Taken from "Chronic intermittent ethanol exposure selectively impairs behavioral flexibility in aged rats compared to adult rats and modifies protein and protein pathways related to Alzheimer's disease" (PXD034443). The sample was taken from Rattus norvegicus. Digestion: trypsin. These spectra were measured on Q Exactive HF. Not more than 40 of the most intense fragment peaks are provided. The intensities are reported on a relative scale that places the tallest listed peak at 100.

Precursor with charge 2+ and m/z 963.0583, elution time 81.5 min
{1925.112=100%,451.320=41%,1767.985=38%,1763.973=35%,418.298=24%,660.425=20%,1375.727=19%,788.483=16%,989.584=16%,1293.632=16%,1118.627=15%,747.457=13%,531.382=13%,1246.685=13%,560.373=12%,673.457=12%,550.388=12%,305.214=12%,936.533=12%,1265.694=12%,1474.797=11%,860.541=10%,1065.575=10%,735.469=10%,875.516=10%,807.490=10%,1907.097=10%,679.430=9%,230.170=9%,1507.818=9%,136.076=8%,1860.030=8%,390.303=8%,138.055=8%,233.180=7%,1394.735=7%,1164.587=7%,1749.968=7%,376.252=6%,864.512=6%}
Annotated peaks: 1925.112: p+ | 451.320: y1+ | 418.298: b1+ | 660.425: b3+ | 1375.727: b9+ | 989.584: b6+ | 1118.627: b7+ | 747.457: b4+ | 531.382: b2+ | 1246.685: b8+ | 550.388: y2+ | 305.214: whole tag | 936.533: y5+ | 1265.694: y8+ | 1474.797: b10+ | 860.541: b5+ | 1065.575: y6+ | 807.490: y4+ | 679.430: y3+ | 1507.818: y10+ | 390.303: a1+ | 1394.735: y9+
Proposed sequence: (tmtpro)-LLESLEEQEVK(tmtpro), probability 99%
Molecular formula: C73[13C]14H147N15[15N]4O28; Monoisotopic mass: 1924.1014 Da; Precursor error: +0.3 ppm; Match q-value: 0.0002; Species: Rattus norvegicus; Measured neutral mass: 1924.102 Da; Order not shown by the fragments: none